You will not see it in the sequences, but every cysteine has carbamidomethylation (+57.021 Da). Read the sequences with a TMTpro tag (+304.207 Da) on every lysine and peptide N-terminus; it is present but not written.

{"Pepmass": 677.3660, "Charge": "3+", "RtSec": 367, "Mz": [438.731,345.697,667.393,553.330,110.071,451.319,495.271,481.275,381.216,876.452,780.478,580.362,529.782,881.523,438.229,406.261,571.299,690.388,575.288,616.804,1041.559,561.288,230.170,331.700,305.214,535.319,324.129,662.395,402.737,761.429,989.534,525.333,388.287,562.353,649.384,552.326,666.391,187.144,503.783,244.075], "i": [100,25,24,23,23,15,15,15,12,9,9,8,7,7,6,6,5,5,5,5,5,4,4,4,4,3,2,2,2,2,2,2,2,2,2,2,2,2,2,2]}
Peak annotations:
immonium H	110.07
cleaved tag	305.21
int. HAD	324.13
b3++	345.70
b4++	381.22
b1	406.26
b5++	438.73
y1	451.32
b6++	495.27
a2	525.33
b2-H2O	535.32
b2	553.33
y2-H2O	562.35
b7++	575.29
y2	580.36
b8-H2O++	616.80
y3-H2O	649.38
a3	662.40
y3	667.39
b3	690.39
b4	761.43
y4	780.48
b5	876.45
y5	881.52
b6	989.53
y6	1041.56
Peptide matches:
1. TFHADICTLSEK (near certain)
Modified residues: only the fixed ones; Molecular formula: C77[13C]14H146N18[15N]4O27S; Calculated monoisotopic mass: 2029.0800 Da; Mass error: -1.9 ppm; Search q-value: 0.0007; Source protein: Albumin (ALB, P02768); Residues: 532-543; Protein's organism: Homo sapiens; Residues the ladder does not order: none

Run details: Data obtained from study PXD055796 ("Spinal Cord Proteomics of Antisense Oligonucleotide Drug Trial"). The specimen is from Homo sapiens. Post-mortem spinal cord tissue from C9orf72 ALS patients treated with the antisense oligonucleotide BIIB078, untreated C9orf72 ALS cases and controls was profiled by global proteomics to assess target engagement and proteome changes. Samples were TMT-multiplexed in two batches, each fractionated offline by high-pH reversed-phase chromatography. Conditions of this sample: run type: fraction series; material: spinal cord tissue; extract: high-pH reversed-phase peptide fraction; fraction: 87. Protease for the digest: trypsin. The instrument in this experiment was Orbitrap Astral; ions were fragmented by HCD.